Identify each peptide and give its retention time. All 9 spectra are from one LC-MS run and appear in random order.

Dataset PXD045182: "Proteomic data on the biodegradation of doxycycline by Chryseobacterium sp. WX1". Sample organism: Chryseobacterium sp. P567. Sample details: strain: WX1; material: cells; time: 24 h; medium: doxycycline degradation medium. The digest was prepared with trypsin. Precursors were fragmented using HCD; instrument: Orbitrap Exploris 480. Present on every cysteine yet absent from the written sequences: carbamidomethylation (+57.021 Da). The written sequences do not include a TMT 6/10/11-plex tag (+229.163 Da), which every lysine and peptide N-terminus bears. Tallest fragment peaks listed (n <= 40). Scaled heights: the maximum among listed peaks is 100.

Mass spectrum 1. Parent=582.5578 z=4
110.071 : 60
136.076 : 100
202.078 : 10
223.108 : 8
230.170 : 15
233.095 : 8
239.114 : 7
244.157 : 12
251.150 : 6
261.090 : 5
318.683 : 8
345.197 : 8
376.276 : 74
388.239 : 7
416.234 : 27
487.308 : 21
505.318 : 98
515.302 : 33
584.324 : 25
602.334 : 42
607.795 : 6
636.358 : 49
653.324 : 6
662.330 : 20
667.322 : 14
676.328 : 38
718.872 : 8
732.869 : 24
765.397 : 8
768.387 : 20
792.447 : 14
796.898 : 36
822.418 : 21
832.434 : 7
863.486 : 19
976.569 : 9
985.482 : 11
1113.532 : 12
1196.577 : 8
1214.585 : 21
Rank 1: DAVSYGYQTHLAGVMEK - high
Explained peaks: 110.071 [immonium H]; 136.076 [immonium Y]; 230.170 [cleaved tag]; 233.095 [ME-CO internal]; 239.114 [TH internal]; 244.157 [y2-H2O^2]; 251.150 [HL internal]; 261.090 [ME internal]; 318.683 [y3^2]; 345.197 [b1]; 376.276 [y1]; 388.239 [a2]; 416.234 [b2]; 487.308 [a3]; 505.318 [y2]; 515.302 [b3]; 584.324 [b4-H2O]; 602.334 [b4]; 636.358 [y3]; 667.322 [b10-H2O^2]; 676.328 [b10^2]; 732.869 [b11^2]; 765.397 [b5]; 768.387 [b12^2]; 792.447 [y5]; 796.898 [b13^2]; 822.418 [b6]; 863.486 [y6]; 976.569 [y7]; 985.482 [b7]; 1113.532 [b8]; 1196.577 [b9-H2O]; 1214.585 [b9]
Elution time: 31.6 minutes

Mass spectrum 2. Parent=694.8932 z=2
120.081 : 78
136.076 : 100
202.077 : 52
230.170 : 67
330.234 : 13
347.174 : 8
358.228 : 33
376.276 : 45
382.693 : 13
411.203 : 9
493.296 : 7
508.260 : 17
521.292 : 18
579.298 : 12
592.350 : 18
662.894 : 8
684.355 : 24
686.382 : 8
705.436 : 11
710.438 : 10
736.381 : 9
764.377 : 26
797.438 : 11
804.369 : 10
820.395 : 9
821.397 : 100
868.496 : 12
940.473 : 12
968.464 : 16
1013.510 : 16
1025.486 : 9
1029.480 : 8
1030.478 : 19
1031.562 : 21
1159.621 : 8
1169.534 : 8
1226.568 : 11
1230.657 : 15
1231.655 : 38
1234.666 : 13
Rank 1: QYYITDK - high
Explained peaks: 136.076 [immonium Y]; 230.170 [cleaved tag]; 330.234 [a1]; 358.228 [b1]; 376.276 [y1]; 493.296 [a2]; 521.292 [b2]; 592.350 [y3]; 684.355 [b3]; 686.382 [precursor-NH3^2]; 705.436 [y4]; 797.438 [b4]; 868.496 [y5]; 1013.510 [b6]; 1031.562 [y6]
Elution time: 26.4 minutes

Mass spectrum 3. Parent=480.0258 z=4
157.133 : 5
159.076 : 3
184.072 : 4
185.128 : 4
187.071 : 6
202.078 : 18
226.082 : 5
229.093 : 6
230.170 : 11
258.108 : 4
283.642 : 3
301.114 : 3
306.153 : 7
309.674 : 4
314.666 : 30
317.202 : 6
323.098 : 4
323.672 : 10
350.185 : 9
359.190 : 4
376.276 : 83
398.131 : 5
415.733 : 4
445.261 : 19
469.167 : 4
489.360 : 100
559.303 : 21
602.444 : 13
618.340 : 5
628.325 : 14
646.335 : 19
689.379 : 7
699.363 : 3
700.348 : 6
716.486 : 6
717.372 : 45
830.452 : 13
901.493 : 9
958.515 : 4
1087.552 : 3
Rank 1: SQNSALAGENNLLK - high
Explained peaks: 157.133 [AL-CO internal]; 159.076 [SA internal]; 185.128 [AL internal]; 187.071 [GE internal]; 229.093 [NN internal]; 230.170 [cleaved tag]; 258.108 [AGE internal]; 301.114 [GEN internal]; 317.202 [b1]; 376.276 [y1]; 445.261 [b2]; 489.360 [y2]; 559.303 [b3]; 602.444 [y3]; 618.340 [a4]; 628.325 [b4-H2O]; 646.335 [b4]; 689.379 [a5]; 699.363 [b5-H2O]; 700.348 [b5-NH3]; 716.486 [y4]; 717.372 [b5]; 830.452 [b6]; 901.493 [b7]; 958.515 [b8]; 1087.552 [b9]
Elution time: 29.5 minutes

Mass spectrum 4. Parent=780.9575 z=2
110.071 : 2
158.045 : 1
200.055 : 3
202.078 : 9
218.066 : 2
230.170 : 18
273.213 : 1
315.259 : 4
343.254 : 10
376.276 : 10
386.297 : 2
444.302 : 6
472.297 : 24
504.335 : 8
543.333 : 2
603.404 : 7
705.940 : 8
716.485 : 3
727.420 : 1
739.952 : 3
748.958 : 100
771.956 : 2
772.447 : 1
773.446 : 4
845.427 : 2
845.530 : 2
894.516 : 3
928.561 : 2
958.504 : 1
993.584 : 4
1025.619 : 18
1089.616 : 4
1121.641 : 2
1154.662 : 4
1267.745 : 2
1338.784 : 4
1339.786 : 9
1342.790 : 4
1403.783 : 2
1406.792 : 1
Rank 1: LEPM[Oxidation]EIVQK - high
Explained peaks: 230.170 [cleaved tag]; 315.259 [a1]; 343.254 [b1]; 376.276 [y1]; 444.302 [a2]; 472.297 [b2]; 504.335 [y2]; 603.404 [y3]; 716.485 [y4]; 748.958 [precursor-CH4SO^2]; 771.956 [precursor-H2O^2]; 772.447 [precursor-NH3^2]; 845.427 [b5]; 845.530 [y5]; 894.516 [b6-CH4SO]; 928.561 [y6-CH4SO]; 958.504 [b6]; 993.584 [b7-CH4SO]; 1025.619 [y7-CH4SO]; 1089.616 [y7]; 1121.641 [b8-CH4SO]; 1154.662 [y8-CH4SO]
Elution time: 30.9 minutes

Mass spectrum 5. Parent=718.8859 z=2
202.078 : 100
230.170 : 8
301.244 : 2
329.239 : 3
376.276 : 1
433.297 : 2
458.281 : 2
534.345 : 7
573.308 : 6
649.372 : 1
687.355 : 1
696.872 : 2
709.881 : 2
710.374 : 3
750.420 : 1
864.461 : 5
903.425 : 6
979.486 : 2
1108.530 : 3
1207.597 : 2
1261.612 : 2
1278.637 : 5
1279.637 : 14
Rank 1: VEDNTDTGK - high
Explained peaks: 230.170 [cleaved tag]; 301.244 [a1]; 329.239 [b1]; 376.276 [y1]; 433.297 [y2]; 458.281 [b2]; 534.345 [y3]; 573.308 [b3]; 649.372 [y4]; 687.355 [b4]; 709.881 [precursor-H2O^2]; 710.374 [precursor-NH3^2]; 750.420 [y5]; 864.461 [y6]; 903.425 [b6]; 979.486 [y7]; 1108.530 [y8]
Elution time: 15.0 minutes

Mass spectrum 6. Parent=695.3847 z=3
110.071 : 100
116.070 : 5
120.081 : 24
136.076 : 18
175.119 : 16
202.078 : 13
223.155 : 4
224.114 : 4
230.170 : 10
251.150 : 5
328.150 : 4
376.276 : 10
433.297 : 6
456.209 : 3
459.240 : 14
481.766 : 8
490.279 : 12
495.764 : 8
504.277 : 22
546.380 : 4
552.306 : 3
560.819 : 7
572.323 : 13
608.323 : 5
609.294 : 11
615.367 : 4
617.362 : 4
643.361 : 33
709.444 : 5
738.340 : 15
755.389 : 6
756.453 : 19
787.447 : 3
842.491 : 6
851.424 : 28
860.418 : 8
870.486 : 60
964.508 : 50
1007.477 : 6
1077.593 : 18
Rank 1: NDLALNHLLLESFAER - high
Explained peaks: 110.071 [immonium H]; 120.081 [immonium F]; 175.119 [y1]; 223.155 [HL-CO internal]; 230.170 [cleaved tag]; 251.150 [HL internal]; 459.240 [b2]; 495.764 [b7-NH3^2]; 504.277 [b7^2]; 552.306 [b8-NH3^2]; 560.819 [b8^2]; 572.323 [b3]; 609.294 [y5]; 615.367 [a4]; 617.362 [b9^2]; 643.361 [b4]; 738.340 [y6]; 842.491 [a6]; 851.424 [y7]; 870.486 [b6]; 964.508 [y8]; 1077.593 [y9]
Elution time: 42.0 minutes

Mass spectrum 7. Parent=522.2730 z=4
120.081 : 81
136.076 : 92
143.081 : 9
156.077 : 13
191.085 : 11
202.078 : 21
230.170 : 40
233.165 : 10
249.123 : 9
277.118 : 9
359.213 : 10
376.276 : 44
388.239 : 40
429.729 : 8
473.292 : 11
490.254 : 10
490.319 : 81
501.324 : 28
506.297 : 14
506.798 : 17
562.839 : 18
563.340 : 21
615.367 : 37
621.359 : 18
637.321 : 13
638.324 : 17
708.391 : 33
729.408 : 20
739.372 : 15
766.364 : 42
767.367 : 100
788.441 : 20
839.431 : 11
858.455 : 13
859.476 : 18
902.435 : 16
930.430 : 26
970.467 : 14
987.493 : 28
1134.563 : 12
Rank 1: GTLNNEEFLMSMNK - high
Explained peaks: 120.081 [immonium F]; 230.170 [cleaved tag]; 249.123 [EF-CO internal]; 277.118 [EF internal]; 376.276 [y1]; 388.239 [b2]; 473.292 [y2-NH3]; 490.319 [y2]; 501.324 [b3]; 615.367 [b4]; 621.359 [y3]; 708.391 [y4]; 729.408 [b5]; 839.431 [y5]; 858.455 [b6]; 970.467 [b7-NH3]; 987.493 [b7]; 1134.563 [b8]
Elution time: 37.3 minutes

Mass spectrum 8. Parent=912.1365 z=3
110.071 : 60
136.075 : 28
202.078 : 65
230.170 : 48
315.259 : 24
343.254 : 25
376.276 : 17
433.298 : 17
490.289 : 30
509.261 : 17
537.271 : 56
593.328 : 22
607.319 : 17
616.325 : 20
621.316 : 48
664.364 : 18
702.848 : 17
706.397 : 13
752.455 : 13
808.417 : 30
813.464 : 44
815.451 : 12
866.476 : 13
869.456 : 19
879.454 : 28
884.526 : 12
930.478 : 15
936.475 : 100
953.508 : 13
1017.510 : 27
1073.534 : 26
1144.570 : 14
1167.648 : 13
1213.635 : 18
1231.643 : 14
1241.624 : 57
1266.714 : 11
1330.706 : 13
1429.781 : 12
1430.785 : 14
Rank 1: IM[Oxidation]PLDDSITVYPAHGAGSACGK - high
Explained peaks: 110.071 [immonium H]; 136.075 [immonium Y]; 230.170 [cleaved tag]; 315.259 [a1]; 343.254 [b1]; 376.276 [y1]; 433.298 [y2]; 490.289 [b2]; 537.271 [y9^2]; 593.328 [y3]; 621.316 [y11^2]; 664.364 [y4]; 702.848 [y12^2]; 808.417 [y6]; 815.451 [b5]; 866.476 [b6-CH4SO]; 879.454 [y7]; 930.478 [b6]; 936.475 [y8]; 953.508 [b7-CH4SO]; 1017.510 [b7]; 1073.534 [y9]; 1144.570 [y10]; 1167.648 [b9-CH4SO]; 1213.635 [b9-H2O]; 1231.643 [b9]; 1241.624 [y11]; 1266.714 [b10-CH4SO]; 1330.706 [b10]; 1429.781 [b11-CH4SO]; 1430.785 [b11-CH4SO+i]
Elution time: 33.0 minutes

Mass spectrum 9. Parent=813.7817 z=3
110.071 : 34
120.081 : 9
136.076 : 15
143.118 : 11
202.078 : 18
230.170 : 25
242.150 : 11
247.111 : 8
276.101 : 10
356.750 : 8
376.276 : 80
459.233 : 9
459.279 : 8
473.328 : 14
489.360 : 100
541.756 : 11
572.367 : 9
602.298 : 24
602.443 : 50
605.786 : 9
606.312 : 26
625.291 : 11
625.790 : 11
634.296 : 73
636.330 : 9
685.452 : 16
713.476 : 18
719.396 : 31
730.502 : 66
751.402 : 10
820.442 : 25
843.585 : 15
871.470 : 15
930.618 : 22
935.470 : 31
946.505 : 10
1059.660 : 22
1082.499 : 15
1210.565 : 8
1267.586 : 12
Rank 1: TAGM[Oxidation]LTDM[Oxidation]QGIESIQIIK - high
Explained peaks: 230.170 [cleaved tag]; 242.150 [IQ internal]; 276.101 [M[Oxidation]Q internal]; 376.276 [y1]; 459.279 [b3]; 489.360 [y2]; 602.443 [y3]; 606.312 [b4]; 713.476 [y4-NH3]; 719.396 [b5]; 730.502 [y4]; 820.442 [b6]; 843.585 [y5]; 871.470 [b7-CH4SO]; 930.618 [y6]; 935.470 [b7]; 1059.660 [y7]; 1082.499 [b8]; 1210.565 [b9]; 1267.586 [b10]
Elution time: 37.4 minutes